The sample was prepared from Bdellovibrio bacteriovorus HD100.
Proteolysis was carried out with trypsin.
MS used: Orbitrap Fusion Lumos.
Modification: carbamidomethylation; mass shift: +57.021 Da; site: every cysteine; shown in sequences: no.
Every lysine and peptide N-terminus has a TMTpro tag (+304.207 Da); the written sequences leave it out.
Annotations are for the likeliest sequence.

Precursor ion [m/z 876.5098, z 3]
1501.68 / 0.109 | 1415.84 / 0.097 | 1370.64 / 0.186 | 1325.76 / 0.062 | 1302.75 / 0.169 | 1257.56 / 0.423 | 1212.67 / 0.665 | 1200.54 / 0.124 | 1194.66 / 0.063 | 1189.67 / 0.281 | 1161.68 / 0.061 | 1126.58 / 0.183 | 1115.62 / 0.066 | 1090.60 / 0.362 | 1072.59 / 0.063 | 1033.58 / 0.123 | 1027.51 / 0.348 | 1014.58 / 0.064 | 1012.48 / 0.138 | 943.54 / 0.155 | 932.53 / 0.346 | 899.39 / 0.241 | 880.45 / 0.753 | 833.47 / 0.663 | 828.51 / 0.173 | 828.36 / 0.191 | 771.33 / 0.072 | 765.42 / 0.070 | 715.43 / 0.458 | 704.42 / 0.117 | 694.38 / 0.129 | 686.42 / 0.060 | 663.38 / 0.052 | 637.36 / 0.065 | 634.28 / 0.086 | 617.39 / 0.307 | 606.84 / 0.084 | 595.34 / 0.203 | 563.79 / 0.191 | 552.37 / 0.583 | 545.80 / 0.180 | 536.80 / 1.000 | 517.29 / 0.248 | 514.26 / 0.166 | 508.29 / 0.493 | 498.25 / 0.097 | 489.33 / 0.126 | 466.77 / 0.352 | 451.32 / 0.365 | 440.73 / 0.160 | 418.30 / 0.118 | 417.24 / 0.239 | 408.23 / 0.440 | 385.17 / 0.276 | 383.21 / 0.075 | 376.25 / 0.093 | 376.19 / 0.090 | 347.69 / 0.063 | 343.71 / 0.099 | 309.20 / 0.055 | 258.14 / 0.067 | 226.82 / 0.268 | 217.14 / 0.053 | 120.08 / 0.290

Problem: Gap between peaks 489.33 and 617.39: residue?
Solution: Peak-to-peak difference 128.06; matches glutamine (Q), residue mass 128.06.

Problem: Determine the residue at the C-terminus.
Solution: K, that is, lysine.

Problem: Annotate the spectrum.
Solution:
int(VTG)	258.14
int(PTAD)	385.17
b1	418.30
y1	451.32
b2	489.33
int(PTADL)	498.25
y2	552.37
y8 2+	606.84
b3	617.39
y9 2+	663.38
b4-H2O	686.42
b4	704.42
y3	715.43
y4	828.51
b5	833.47
b6	932.53
y5	943.54
y6	1014.58
b7	1033.58
b8-H2O	1072.59
b8	1090.60
y7	1115.62
a9	1161.68
b9	1189.67
y8-H2O	1194.66
y8	1212.67
b10	1302.75
y9	1325.76
b11	1415.84

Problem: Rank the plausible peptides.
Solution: LAQSEVTGVLLPTADLYTK (very high)
Probably co-isolated: AFGGGADFVMLGGMLAGHEESGGR (3+), giving y4 376.19, y6 634.28, b4 637.36, b5 694.38, b6 765.42, y7 771.33, y8 828.36, b7 880.45, y9 899.39, y10 1012.48, b8 1027.51, b9 1126.58, y12 1200.54, y13 1257.56, y14 1370.64, y15 1501.68